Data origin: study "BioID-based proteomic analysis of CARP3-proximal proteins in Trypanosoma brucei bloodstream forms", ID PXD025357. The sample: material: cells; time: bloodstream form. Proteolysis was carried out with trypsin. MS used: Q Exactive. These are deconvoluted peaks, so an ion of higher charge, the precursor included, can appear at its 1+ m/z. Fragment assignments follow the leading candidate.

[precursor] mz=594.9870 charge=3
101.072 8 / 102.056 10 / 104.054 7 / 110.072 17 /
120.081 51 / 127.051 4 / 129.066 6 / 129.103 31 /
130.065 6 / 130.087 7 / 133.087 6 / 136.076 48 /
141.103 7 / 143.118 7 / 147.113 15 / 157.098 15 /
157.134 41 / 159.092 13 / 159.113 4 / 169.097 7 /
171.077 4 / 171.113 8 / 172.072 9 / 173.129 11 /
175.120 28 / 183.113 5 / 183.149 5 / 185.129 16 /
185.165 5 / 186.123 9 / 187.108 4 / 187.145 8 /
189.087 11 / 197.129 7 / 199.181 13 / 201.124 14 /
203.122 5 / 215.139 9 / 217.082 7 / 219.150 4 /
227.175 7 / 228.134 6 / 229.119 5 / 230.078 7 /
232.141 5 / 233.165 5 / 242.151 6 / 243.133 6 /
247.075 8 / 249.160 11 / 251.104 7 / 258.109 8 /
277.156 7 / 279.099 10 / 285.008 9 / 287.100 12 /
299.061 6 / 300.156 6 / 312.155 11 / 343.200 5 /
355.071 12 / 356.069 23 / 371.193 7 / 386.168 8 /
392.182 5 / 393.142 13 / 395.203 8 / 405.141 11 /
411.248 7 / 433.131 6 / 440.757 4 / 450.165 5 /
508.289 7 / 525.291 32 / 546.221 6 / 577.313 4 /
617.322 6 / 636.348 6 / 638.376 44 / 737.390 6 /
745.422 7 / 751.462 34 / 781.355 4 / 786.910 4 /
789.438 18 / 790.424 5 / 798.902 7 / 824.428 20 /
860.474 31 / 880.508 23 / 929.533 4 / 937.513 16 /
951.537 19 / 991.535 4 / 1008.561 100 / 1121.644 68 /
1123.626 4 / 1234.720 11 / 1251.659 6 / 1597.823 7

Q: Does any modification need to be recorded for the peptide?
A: Negative.

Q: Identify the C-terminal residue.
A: Arginine (R)

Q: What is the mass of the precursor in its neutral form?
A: 1781.939 Da, calculated as (m/z − 1.00728) × 3.

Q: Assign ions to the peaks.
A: y1+ +R (175.120); y3+ +HV (411.248); y4+ +N (525.291); y5+ +I (638.376); y6+ +I (751.462); y7+ +E (880.508); y7++ (440.757); y8+ +A (951.537); y9+ +G (1008.561); y10+ +L (1121.644); y11+ +L (1234.720); b2+ +VG (157.098); b4+ +ND (386.168); y9-NH3+ (991.535); a2+ (129.103); int(LGA) (242.151); int(GAE) (258.109); int(GND) (287.100); int(LGAE) (371.193); int(DYL) (392.182); int(NDY) (393.142); int(GNDY) (450.165); E immonium (102.056); H immonium (110.072); Y immonium (136.076)

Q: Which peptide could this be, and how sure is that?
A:
1. VGNDYLLGAEIINHVR | 99%

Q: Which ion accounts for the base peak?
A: m/z 1008.561 is due to y9+, that is, the last 9 residues (GAEIINHVR), charge 1+.

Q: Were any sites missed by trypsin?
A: No.

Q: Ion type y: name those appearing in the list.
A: y1, y3, y4, y5, y6, y7, y8, y9, y10 and y11.

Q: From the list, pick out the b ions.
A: b2 and b4.